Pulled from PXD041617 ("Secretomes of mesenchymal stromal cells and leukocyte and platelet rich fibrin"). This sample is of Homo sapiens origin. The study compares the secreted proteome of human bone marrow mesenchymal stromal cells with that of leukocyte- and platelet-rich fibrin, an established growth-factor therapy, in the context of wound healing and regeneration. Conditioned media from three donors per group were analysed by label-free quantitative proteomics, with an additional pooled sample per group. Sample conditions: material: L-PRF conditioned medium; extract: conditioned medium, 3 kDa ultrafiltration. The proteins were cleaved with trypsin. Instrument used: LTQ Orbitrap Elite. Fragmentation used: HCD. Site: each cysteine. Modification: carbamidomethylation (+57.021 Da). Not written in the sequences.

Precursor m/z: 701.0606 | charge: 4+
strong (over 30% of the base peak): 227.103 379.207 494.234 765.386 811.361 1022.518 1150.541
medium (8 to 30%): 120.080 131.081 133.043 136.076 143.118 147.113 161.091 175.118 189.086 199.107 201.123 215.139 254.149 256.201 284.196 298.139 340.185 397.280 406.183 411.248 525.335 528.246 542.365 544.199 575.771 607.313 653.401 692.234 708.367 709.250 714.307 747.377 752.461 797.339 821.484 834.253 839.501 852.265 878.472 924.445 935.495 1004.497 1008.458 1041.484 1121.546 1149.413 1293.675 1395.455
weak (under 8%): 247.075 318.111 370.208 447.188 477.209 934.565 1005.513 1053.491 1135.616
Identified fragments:
imm. F	120.080
imm. C(cam)	133.043
a2	161.091
y1	175.118
b2	189.086
int PE-CO	199.107
int LS	201.123
int TL	215.139
int PE	227.103
int MD	247.075
int PEA	298.139
int AMD	318.111
y3	379.207
y4-NH3	477.209
y4	494.234
y5	607.313
b7	692.234
y6	708.367
y7-H2O	747.377
y7	765.386
b8-H2O	834.253
b8	852.265
y8	878.472
y9	935.495
y10	1022.518
y11	1135.616
y13	1293.675
b13	1395.455
Top candidate: TSEDGSDCPEAMDLGTLSGIGTLDGFR [99%]
Monoisotopic mass: 2800.2168 Da; Precursor mass error: -1.2 ppm; Matched intensity: 52%; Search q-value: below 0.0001; Taxon: Homo sapiens; Neutral mass: 2800.213 Da; Residues whose order the peaks leave open: T1-S2, E3-D7, P9-D13, G15-T16, G25-F26